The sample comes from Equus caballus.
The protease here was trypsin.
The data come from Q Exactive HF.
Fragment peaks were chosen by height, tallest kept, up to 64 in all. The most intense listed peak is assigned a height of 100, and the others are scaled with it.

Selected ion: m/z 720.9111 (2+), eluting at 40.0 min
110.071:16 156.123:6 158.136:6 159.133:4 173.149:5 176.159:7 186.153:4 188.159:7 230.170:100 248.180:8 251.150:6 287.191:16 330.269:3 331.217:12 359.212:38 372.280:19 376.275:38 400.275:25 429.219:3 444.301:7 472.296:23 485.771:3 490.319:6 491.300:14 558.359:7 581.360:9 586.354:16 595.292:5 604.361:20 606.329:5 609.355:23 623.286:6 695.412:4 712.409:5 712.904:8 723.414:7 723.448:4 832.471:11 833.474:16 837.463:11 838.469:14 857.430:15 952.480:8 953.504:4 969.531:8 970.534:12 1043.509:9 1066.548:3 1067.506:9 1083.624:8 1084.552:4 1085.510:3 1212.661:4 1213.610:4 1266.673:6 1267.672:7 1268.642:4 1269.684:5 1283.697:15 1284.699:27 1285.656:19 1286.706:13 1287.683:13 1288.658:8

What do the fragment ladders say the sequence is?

Taking the precursor at m/z 720.9111 with its charge of 2+, we get a neutral mass of 1439.808 Da.

In the y series, reading runs from the C-terminus and begins at water plus a proton (19.018):
y1 376.275: +357.257 = K(+229.16)
y2 490.319: +114.044 = N
y3 604.361: +114.042 = N
y5 832.471: +228.110 = possibly D + L/I, or E + V, or M + P (order not shown)
y6 969.531: +137.060 = H
Between the last y ion and the whole peptide (MH+): 471.28 = possibly E + L/I, or N + Q, after taking off the terminal +229.16 (order not shown)

b series read N-terminus first; origin at a proton (1.007):
b1 359.212: +358.205 = E with the terminal +229.16
b2 472.296: +113.084 = L/I
b3 609.355: +137.059 = H
b5 837.463: +228.108 = possibly D + L/I, or E + V, or M + P (order not shown)
From the last b ion to the whole peptide (MH+ - H2O): 585.34 = a gap (residues unknown)

Partial sequence: (tmt)-ELH[228.108 Da]NNK(tmt). L stands for leucine or isoleucine, which have the same mass.

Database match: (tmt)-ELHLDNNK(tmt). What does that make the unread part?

228.108 = LD (calculated 228.111)
Whole peptide: calculated 1439.814 Da, measured 1439.808.

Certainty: confident, 99%
Assigned peaks: 110.071 is Imm-H | 230.170 is whole tag | 331.217 is a1+ | 359.212 is b1+ | 376.275 is y1+ | 444.301 is a2+ | 472.296 is b2+ | 490.319 is y2+ | 581.360 is a3+ | 586.354 is y3-H2O+ | 604.361 is y3+ | 609.355 is b3+ | 832.471 is y5+ | 837.463 is b5+ | 969.531 is y6+